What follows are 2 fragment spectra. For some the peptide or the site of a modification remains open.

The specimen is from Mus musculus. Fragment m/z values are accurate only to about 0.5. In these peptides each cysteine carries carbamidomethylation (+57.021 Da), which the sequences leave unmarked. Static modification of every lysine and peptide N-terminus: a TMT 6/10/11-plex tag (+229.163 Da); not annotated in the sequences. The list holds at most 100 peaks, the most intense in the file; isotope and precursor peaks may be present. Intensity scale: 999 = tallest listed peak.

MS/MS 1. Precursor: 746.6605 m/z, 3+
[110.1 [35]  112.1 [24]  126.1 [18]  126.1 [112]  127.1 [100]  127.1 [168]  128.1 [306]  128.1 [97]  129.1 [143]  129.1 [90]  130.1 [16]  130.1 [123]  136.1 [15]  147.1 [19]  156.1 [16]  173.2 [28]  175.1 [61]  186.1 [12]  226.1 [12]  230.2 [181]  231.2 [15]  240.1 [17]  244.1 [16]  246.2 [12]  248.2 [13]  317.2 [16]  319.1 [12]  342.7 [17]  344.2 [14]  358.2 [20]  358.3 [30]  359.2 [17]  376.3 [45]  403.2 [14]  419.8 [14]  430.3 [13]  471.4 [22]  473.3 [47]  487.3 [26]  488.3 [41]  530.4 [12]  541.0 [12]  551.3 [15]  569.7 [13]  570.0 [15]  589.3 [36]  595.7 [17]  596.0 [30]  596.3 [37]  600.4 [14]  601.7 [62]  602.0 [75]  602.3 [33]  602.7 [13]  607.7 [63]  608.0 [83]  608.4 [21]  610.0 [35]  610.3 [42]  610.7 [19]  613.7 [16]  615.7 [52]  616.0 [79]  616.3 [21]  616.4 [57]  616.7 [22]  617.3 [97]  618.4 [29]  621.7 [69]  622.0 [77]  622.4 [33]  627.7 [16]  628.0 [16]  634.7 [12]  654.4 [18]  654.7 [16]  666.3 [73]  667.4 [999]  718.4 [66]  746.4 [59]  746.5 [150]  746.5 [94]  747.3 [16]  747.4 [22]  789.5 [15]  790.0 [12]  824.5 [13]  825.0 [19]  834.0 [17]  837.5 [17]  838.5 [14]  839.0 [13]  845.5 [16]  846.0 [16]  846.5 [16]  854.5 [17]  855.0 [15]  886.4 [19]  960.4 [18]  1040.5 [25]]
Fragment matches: none made
Shortlist: none found

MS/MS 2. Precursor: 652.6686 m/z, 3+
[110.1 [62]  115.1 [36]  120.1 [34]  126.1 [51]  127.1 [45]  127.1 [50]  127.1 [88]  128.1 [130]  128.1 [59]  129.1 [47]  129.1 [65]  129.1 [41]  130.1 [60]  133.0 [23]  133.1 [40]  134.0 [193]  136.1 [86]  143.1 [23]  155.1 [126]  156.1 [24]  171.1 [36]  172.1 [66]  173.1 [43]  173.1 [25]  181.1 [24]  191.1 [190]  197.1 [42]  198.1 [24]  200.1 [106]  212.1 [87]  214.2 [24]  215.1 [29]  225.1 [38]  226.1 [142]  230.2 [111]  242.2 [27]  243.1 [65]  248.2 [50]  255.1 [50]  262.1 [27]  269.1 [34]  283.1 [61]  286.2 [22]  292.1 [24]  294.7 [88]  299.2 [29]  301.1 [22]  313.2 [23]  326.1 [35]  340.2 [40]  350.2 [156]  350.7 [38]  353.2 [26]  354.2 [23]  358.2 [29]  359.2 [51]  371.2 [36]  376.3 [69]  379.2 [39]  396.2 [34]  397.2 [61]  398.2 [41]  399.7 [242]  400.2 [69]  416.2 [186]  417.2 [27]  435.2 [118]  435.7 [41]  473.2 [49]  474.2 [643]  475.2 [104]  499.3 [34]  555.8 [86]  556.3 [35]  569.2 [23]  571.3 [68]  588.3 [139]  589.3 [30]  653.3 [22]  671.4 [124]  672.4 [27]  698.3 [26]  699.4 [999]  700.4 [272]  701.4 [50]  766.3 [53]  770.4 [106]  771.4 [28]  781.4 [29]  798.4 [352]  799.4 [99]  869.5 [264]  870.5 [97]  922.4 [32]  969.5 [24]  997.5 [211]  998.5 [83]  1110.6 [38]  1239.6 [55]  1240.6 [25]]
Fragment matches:
- y1 +K, 376.3
- y3 +LV, 588.3
- y3 2+, 294.7
- b2 +N[Deamidated]E, 474.2
- b6, 997.5
- b7 +L, 1110.6
- b7 2+, 555.8
- b4-H2O or y4-H2O, 699.4
- y3 isotope, 589.3
- b6 isotope, 998.5
Shortlist: {"N[Deamidated]EWGS[Phospho]LLEELVK": "85%"}